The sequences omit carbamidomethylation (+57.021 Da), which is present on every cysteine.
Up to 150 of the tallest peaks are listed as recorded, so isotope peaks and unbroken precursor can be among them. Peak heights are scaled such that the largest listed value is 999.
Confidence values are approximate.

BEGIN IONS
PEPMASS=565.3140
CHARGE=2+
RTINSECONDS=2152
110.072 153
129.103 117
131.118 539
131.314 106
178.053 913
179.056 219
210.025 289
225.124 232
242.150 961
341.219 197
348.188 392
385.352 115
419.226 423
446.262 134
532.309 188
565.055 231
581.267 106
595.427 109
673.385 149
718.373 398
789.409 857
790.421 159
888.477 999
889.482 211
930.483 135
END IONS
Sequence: LQVAGEIAGGSK 0.99
PTMs: none
Share of listed intensity explained: 60%
Cleavages seen: 6 of 11
Observed mass: 1128.613 Da
What each peak is: 129.103 y1-18 | 225.124 b2-17 | 242.150 b2 | 341.219 b3 | 348.188 y4 | 419.226 y5 | 532.309 y6 | 718.373 y8 | 789.409 y9 | 888.477 y10 | 889.482 y10 M+1

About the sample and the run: Peptides were produced with trypsin as the protease. Instrument and fragmentation method: Q Exactive, HCD.